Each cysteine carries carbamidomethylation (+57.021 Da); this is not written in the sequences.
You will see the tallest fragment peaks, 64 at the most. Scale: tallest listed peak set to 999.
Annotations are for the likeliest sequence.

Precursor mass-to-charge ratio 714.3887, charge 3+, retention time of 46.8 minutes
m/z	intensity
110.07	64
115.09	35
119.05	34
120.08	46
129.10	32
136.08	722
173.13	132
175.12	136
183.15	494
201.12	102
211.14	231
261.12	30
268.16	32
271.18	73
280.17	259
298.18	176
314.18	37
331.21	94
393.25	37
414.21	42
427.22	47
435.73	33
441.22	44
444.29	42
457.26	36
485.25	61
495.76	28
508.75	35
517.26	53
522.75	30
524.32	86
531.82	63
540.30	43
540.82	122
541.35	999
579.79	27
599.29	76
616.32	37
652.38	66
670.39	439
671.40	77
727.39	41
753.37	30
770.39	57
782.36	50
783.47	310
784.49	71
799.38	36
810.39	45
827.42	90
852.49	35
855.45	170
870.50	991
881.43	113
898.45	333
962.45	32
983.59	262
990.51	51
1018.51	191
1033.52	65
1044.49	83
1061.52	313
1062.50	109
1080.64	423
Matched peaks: y5 at 541.35, y8 at 870.50, Imm-Y at 136.08, internal-PL-CO at 183.15, y6 at 670.39, y10 at 1080.64, b8 at 898.45, b9 at 1061.52, y7 at 783.47, y9 at 983.59, internal-PLS-H2O at 280.17, internal-PL at 211.14, internal-PLS at 298.18, y1 at 175.12, a2 at 173.13, y10^2 at 540.82, b8-NH3 at 881.43, b2 at 201.12, y3 at 331.21, b7 at 827.42, y5-NH3 at 524.32, b9-NH3 at 1044.49, b5 at 599.29, y5^2 at 271.18, y6-H2O at 652.38, a9 at 1033.52, Imm-H at 110.07, y10-H2O^2 at 531.82, b4 at 485.25, b6 at 770.39, internal-SIEP at 427.22, Imm-F at 120.08, b7-NH3 at 810.39, b8-NH3^2 at 441.22, internal-PLSIE at 540.30, b7^2 at 414.21, y4 at 444.29, b13-H2O^2 at 727.39, y3-NH3 at 314.18, a4 at 457.26, y8-H2O at 852.49, internal-PIG at 268.16, b6-NH3 at 753.37, internal-YP at 261.12, b9-NH3^2 at 522.75, b10^2 at 579.79
Proposed peptide: VTFHNK[+43.0058]GAYPLSIEPIGVR, high
Modifications: carbamylation on K6; Molecular formula: C98H153N27O27; Calculated monoisotopic mass: 2140.1429 Da; Mass error: +0.6 ppm; Intensity explained: 88%; Cleavages seen: 15 of 18; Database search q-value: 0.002; From protein: Ceruloplasmin (CP, P00450); Position in protein: 463-481; Order taken from the database: V1-T2, F3-H4, G17-V18

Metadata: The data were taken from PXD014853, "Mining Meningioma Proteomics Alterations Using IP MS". This sample is of Homo sapiens origin. Sample conditions: material: brain tumor tissue lysate; treatment: immunoprecipitation with anti-ANXA2 antibody; extract: ANXA2 immunoprecipitate, SDS-PAGE separated. The protein sample was treated with trypsin for digestion. Which instrument and fragmentation? Q Exactive and HCD.